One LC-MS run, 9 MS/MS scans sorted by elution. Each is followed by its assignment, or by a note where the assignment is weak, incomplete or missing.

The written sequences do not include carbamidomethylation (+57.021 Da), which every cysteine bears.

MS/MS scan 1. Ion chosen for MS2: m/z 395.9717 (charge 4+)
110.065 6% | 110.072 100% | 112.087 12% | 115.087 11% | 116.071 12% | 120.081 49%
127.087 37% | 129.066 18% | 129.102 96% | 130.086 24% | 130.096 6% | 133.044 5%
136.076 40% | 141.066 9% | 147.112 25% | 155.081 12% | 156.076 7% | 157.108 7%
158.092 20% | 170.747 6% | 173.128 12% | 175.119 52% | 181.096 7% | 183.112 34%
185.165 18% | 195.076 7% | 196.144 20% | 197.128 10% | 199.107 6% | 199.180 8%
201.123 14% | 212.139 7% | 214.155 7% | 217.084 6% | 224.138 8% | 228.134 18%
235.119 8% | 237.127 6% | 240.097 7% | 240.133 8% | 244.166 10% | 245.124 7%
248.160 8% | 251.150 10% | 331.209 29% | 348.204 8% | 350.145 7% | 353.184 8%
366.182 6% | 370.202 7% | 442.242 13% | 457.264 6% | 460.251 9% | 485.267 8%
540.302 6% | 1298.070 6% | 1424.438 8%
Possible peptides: unidentified

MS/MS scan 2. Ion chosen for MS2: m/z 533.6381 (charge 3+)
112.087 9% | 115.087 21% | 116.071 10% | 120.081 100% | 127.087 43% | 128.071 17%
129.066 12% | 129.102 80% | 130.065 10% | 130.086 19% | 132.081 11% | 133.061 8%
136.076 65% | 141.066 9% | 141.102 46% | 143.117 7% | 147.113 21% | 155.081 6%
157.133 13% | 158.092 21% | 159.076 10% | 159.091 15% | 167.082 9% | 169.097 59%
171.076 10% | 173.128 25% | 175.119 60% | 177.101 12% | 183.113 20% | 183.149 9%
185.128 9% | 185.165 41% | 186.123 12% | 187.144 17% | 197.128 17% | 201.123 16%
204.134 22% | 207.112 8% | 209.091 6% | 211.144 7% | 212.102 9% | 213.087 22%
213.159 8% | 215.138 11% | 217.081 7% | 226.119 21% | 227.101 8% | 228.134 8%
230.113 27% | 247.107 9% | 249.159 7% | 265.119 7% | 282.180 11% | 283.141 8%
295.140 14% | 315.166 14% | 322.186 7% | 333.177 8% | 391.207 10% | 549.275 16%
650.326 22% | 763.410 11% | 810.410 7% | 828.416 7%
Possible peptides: no confident match

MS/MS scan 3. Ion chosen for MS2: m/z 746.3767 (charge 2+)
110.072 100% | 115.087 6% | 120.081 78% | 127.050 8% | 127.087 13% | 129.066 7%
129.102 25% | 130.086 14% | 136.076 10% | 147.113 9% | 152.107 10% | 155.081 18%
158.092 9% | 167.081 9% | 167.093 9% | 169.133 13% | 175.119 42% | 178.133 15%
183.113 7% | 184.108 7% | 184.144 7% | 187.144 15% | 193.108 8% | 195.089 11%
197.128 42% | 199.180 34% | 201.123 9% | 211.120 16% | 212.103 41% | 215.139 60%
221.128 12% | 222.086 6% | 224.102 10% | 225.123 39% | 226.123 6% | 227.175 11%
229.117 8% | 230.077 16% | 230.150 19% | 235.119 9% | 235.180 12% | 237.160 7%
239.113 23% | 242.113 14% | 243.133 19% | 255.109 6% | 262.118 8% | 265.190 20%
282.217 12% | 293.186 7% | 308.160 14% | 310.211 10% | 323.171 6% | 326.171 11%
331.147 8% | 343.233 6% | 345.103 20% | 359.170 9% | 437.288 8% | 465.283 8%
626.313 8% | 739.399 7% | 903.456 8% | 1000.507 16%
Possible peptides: none found

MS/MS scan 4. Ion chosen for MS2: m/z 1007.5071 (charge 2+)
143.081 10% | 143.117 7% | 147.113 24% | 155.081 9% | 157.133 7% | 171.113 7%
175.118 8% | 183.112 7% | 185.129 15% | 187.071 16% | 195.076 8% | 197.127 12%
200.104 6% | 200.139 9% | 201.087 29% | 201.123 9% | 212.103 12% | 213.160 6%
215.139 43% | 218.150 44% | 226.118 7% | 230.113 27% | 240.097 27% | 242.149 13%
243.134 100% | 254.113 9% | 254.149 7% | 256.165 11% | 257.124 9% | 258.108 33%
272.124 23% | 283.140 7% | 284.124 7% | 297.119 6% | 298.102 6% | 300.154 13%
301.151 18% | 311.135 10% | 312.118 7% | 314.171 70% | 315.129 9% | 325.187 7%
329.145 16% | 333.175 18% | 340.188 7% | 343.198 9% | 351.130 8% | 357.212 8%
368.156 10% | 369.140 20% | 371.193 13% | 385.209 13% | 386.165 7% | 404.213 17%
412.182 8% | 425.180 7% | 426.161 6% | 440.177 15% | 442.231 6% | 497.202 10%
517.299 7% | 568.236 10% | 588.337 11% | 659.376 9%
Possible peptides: no reliable match

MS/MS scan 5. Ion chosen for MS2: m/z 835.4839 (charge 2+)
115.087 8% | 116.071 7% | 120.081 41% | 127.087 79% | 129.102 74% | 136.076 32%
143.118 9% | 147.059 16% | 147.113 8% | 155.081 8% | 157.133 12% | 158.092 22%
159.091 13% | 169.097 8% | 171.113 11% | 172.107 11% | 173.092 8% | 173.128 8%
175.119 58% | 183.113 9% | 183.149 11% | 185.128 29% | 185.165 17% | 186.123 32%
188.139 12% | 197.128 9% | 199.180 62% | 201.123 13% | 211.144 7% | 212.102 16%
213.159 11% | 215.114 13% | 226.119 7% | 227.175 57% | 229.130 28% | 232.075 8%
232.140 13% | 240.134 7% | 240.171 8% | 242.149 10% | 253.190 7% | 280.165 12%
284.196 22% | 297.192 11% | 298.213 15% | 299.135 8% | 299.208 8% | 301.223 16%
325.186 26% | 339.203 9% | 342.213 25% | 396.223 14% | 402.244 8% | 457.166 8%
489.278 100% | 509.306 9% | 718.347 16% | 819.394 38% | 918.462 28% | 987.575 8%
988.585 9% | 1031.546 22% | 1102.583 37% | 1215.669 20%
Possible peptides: {"LRGKVALITGGDSGIGR": "favoured"}
Explained peaks:
175.119	y1
232.140	y2
402.244	y4
489.278	y5
718.347	y8
819.394	y9
1215.669	y13
158.092	y1-NH3
215.114	y2-NH3
284.196	internal VAL
298.213	internal ALI
299.208	internal KVA

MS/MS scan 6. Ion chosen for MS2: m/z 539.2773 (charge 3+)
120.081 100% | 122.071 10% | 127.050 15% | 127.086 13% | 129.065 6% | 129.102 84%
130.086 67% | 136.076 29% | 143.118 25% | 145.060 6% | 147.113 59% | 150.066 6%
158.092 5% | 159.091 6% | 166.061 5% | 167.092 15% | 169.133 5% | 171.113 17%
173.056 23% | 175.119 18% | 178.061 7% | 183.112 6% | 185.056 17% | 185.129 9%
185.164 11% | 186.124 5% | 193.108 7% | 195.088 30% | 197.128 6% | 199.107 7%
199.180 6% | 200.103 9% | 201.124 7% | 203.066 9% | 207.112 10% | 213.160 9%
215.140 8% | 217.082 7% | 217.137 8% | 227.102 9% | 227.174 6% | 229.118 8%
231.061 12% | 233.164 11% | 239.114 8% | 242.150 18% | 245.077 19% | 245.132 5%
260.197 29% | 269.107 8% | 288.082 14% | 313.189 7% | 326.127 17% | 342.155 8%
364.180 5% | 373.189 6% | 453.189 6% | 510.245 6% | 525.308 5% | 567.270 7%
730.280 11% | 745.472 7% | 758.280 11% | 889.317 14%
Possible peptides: {"LGDDEFGHMLAGILK": "uncertain"}
Explained peaks:
147.113	y1
260.197	y2
745.472	y7
171.113	b2
129.102	y1-H2O
130.086	y1-NH3
143.118	a2
242.150	internal LAG
288.082	internal GDD
326.127	internal GHM
342.155	internal FGH
373.189	internal MLAG
120.081	immonium F

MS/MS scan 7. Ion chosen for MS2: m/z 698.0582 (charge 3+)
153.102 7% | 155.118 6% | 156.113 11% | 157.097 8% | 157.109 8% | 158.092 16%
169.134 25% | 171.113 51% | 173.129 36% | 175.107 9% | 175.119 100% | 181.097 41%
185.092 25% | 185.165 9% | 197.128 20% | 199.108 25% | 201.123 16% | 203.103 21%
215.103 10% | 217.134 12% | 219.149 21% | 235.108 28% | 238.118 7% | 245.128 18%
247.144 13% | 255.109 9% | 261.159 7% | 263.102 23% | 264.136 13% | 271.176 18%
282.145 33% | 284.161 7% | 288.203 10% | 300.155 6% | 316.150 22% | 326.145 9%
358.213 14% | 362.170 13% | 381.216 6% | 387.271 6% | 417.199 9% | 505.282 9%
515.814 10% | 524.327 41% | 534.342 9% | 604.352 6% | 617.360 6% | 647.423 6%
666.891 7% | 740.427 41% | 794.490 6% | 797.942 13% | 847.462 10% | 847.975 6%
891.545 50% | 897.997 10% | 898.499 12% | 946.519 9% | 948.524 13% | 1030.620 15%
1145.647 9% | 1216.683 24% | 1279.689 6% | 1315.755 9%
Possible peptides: {"VPTTVDFVADRPFLFVIR": "secure"}
Explained peaks:
175.119	y1
288.203	y2
387.271	y3
534.342	y4
647.423	y5
794.490	y6
891.545	y7
524.327	y8 2+
617.360	y10 2+
666.891	y11 2+
740.427	y12 2+
797.942	y13 2+
897.997	y15 2+
948.524	y16 2+
197.128	b2
157.109	y1-H2O
158.092	y1-NH3
271.176	y2-NH3
1030.620	y8-NH3
515.814	y8-NH3 2+
1145.647	y9-NH3
1216.683	y10-NH3
1315.755	y11-NH3
381.216	b4-H2O
169.134	a2
171.113	internal VA
173.129	internal TV-CO
175.107	internal TT-CO
181.097	internal PT-H2O
185.092	internal TT-H2O
199.108	internal PT
201.123	internal TV
203.103	internal TT
215.103	internal VD
217.134	internal PF-CO
219.149	internal FV-CO
235.108	internal DF-CO
245.128	internal PF
247.144	internal FV
261.159	internal FL
263.102	internal DF
282.145	internal PTT-H2O
300.155	internal PTT
316.150	internal TVD
358.213	internal PFL
362.170	internal VDF
417.199	internal TTVD
505.282	internal PFLF
604.352	internal PFLFV
898.499	y15 2+ isotope

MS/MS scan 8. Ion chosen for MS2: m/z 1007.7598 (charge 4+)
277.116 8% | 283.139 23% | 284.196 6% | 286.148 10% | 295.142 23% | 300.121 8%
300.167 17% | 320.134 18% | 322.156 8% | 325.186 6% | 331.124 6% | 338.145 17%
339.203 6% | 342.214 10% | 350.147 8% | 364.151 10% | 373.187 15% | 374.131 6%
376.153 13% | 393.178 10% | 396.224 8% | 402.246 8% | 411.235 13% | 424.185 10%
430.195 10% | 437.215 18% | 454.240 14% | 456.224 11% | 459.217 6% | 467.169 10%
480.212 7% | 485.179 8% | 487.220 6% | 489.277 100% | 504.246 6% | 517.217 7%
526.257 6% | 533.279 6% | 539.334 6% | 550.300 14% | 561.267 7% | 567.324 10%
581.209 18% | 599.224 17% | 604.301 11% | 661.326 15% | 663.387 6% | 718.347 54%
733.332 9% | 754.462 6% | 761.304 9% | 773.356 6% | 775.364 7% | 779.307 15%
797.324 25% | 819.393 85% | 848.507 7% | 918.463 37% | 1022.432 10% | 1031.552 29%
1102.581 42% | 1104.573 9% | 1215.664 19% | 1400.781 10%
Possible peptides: {"EHVM[+15.9949]DPLPQFTCPDYKPSNKLQGKVAVITGGDSGIGR": "uncertain"}
Explained peaks:
402.246	y4
489.277	y5
604.301	y6
661.326	y7
718.347	y8
819.393	y9
1031.552	y11
1102.581	y12
459.217	b8-H2O 2+
284.196	internal AVI
331.124	internal TGGD
339.203	internal LPQ
373.187	internal PQF
376.153	internal PDY
504.246	internal PDYK

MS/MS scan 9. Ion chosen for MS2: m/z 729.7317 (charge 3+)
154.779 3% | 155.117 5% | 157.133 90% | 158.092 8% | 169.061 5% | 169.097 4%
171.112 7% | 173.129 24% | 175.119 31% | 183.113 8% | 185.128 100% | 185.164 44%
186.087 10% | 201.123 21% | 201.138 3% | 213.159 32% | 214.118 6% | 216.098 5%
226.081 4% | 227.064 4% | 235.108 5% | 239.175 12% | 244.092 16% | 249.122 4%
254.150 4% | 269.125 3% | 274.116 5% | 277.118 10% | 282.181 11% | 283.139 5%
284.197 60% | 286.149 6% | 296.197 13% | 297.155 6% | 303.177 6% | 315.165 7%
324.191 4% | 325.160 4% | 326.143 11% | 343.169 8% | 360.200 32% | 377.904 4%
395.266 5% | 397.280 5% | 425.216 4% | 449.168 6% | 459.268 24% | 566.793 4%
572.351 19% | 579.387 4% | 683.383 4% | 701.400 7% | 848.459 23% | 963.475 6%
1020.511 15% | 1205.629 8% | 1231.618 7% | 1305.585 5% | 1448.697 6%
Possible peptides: not identified

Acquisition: The peptides come from proteins digested with trypsin. Precursor fragmentation: HCD.